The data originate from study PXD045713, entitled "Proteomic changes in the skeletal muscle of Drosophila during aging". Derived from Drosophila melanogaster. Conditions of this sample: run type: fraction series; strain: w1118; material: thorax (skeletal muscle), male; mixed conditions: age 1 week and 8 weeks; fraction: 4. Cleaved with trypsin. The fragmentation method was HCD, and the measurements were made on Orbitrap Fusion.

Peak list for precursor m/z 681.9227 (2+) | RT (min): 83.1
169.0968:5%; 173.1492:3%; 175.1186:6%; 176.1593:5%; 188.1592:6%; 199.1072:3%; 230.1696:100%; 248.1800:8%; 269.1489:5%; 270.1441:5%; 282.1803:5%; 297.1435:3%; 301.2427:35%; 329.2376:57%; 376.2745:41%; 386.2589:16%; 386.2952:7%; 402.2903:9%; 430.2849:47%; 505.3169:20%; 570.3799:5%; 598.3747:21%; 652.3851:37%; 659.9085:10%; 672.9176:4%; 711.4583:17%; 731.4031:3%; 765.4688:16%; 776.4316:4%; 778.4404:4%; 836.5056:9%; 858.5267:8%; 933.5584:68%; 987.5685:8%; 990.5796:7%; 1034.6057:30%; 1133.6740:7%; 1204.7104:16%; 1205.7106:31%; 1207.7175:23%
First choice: [+229.1629]-VTPAIFEK[+229.1629] (firm)
Chemical formula: C59[13C]8H109N11[15N]2O16 | Monoisotopic mass: 1361.8324 Da | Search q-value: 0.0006 | Taxon: Drosophila melanogaster | Precursor neutral mass: 1361.831 Da
Peak assignments: [(230.1696, "cleaved tag"), (933.5584, "y6"), (329.2376, "b1"), (430.2849, "b2"), (376.2745, "y1"), (652.3851, "y3"), (301.2427, "a1"), (1034.6057, "y7"), (598.3747, "b4"), (505.3169, "y2"), (711.4583, "b5"), (765.4688, "y4"), (402.2903, "a2"), (836.5056, "y5"), (858.5267, "b6"), (987.5685, "b7"), (570.3799, "a4"), (169.0968, "int. PA"), (270.1441, "int. TPA"), (282.1803, "int. PAI"), (672.9176, "p-H2O++"), (199.1072, "int. TP")]